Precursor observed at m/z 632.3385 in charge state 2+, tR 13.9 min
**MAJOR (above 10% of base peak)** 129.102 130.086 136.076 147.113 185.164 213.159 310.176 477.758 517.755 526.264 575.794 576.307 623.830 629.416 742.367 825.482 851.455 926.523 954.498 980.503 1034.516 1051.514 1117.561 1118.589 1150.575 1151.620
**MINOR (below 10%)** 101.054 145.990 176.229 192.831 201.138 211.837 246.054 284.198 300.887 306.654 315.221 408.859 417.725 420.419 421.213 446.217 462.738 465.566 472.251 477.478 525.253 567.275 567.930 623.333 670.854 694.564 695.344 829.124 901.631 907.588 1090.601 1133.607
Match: IVAERQQEYK, confident, 99%
PTMs: none
Formula: C55H90N16O18
Mass error: +0.4 ppm
Explained intensity: 67%
Neutral mass: 1262.662 Da
Residues whose order the peaks leave open: E4-Q6, Q7-E8
Labelled peaks: y1 +K at 147.113, y2 +Y at 310.176, y4 +QE at 567.275, y8 at 1051.514, y8++ at 526.264, y9 +V at 1150.575, y9++ at 575.794, b2 +IV at 213.159, b3 +A at 284.198, b8 at 954.498, b8++ at 477.758, b9 +Y at 1117.561, y1-H2O at 129.102, y1-NH3 at 130.086, y3-H2O at 421.213, a2 at 185.164, prec-H2O++ at 623.333, prec-NH3++ at 623.830, imm. Y at 136.076

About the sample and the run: In terms of species, the sample is from Homo sapiens. Cleavage enzyme: trypsin. Frag. method: HCD.